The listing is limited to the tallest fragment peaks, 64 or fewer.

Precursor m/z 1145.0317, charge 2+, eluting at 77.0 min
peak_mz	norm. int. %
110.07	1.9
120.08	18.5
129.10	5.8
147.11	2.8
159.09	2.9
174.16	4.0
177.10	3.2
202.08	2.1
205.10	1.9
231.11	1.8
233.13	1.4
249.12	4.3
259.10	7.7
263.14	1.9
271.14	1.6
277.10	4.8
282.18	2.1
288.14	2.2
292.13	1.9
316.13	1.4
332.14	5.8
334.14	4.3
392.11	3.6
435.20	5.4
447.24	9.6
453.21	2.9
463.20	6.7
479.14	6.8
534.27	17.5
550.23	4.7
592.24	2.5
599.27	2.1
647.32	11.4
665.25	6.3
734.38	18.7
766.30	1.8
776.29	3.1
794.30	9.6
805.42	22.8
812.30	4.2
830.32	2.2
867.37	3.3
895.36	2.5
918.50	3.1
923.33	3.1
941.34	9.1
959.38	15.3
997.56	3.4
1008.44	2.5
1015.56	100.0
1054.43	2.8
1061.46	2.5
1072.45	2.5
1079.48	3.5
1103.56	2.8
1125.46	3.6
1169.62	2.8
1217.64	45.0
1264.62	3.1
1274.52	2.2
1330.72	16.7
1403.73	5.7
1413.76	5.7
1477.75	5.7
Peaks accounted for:
y1 147.11
y4 447.24
y5 534.27
y7 734.38
y8 805.42
y9 918.50
y10 1015.56
y12 1217.64
y13 1330.72
y14 1477.75
b3 334.14
b7 812.30
b11 1274.52
y14-CH4SO 1413.76
b3-H2O 316.13
b5-H2O 550.23
b7-H2O 794.30
b8-H2O 941.34
b9-CH4SO 1008.44
b10-H2O 1125.46
a2 249.12
int. FG-CO 177.10
int. SGG 202.08
int. FG 205.10
int. PIA 282.18
int. GFS 292.13
int. DEM[Oxidation] 392.11
int. M[Oxidation]IAM 463.20
int. SDEM[Oxidation] 479.14
imm(F) 120.08
imm(W) 159.09
Candidate peptides:
  EFGFSDEM[Oxidation]IAMPIASLSGGWK (confidence 0.99)
Mods: oxidation on M8
Formula: C103H153N23O32S2
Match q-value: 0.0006
Neutral mass: 2288.049 Da
Order not shown by the fragments: E1-G3, F4-E7, A10-M11, S15-L16, G18-W20

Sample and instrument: The digesting enzyme was trypsin.